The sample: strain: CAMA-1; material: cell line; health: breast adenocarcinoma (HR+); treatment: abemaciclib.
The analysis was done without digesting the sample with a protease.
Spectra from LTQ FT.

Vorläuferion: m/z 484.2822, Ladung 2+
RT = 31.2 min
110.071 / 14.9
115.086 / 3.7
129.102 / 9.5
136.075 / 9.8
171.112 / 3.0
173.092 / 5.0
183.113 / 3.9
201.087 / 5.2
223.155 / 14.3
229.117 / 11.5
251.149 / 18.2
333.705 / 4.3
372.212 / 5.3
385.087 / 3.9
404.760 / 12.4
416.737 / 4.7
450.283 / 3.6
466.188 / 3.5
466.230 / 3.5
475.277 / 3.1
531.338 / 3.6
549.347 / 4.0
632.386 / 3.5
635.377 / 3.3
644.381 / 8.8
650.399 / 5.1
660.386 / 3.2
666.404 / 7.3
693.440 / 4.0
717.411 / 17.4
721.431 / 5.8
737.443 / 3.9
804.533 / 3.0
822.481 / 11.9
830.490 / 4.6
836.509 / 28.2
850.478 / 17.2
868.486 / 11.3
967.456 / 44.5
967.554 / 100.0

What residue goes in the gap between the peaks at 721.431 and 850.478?
Measured gap 129.047 versus residue mass 129.043: a match to glutamate (E).

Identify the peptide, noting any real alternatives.
HLAKVTAEV, probability 0.99

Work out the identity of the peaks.
mz,ion
717.411,y7
830.490,y8
251.149,b2
450.283,b4
549.347,b5
650.399,b6
721.431,b7
850.478,b8
229.117,y2-H2O
531.338,b5-H2O
632.386,b6-H2O
416.737,b8-H2O²⁺
223.155,a2
693.440,a7
822.481,a8
475.277,p-H2O²⁺
967.554,p
110.071,immonium H

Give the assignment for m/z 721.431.
m/z 721.431 corresponds to b7, i.e. the first 7 residues (HLAKVTA), charge 1+.